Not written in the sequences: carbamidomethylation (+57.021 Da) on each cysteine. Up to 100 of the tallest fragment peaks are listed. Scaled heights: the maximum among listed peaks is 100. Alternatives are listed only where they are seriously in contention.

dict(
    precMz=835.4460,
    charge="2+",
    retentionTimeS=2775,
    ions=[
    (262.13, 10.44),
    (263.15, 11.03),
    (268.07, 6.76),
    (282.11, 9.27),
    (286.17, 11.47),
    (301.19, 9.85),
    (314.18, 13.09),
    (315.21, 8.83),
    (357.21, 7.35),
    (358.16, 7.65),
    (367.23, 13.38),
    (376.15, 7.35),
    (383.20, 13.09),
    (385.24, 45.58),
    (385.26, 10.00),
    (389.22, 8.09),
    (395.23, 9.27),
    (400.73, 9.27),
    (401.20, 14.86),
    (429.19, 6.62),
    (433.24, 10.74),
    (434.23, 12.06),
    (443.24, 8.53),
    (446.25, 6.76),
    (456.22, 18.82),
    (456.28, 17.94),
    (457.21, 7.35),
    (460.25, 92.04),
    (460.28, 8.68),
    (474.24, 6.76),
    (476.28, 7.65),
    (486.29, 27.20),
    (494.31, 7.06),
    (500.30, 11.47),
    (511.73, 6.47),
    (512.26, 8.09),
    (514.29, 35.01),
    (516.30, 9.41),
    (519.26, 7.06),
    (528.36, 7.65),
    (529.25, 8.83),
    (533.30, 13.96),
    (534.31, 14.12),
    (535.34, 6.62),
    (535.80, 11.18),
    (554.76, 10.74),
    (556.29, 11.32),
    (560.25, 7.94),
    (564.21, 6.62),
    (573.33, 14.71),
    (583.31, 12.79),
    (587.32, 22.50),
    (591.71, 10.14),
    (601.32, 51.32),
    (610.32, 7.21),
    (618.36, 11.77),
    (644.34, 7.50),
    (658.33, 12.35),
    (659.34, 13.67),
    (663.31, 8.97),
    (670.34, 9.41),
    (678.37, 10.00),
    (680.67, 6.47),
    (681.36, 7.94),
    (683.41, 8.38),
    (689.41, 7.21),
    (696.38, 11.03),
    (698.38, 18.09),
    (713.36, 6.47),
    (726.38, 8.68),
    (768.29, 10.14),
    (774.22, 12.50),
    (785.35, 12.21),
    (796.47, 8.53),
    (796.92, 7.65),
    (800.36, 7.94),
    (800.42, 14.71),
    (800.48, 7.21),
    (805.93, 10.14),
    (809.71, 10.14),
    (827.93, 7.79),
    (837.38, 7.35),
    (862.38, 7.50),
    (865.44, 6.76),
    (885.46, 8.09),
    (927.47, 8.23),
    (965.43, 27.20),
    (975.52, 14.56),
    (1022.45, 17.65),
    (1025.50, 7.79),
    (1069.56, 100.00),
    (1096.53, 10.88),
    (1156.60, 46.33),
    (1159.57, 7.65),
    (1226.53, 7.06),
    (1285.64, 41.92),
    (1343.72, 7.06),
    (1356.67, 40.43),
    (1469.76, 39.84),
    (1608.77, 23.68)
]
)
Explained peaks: 434.23 [y4], 533.30 [y5], 1069.56 [y9], 1156.60 [y10], 1285.64 [y11], 1356.67 [y12], 1469.76 [y13], 385.24 [b4], 514.29 [b5], 601.32 [b6], 698.38 [b7], 678.37 [y6-18], 670.34 [y12-17^2], 726.38 [y13-18^2], 583.31 [b6-18], 573.33 [a6]
Peptide candidates:
1) SLLAESPYLYVATSR	0.99
Monoisotopic mass: 1668.8723 Da; Bonds covered: 8 of 14; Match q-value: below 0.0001; Protein match: Autotransporter protein (CCNA_00290, A0A0H3C5K7); Residues: 694-708; Protein's organism: Caulobacter vibrioides; Cleavage: one end was not made by the enzyme

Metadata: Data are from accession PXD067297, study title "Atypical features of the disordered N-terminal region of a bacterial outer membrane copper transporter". Species: Caulobacter vibrioides NA1000. Sample details: strain: NA1000; medium: PYE. Digestion of the proteins employed trypsin. The data come from timsTOF Pro.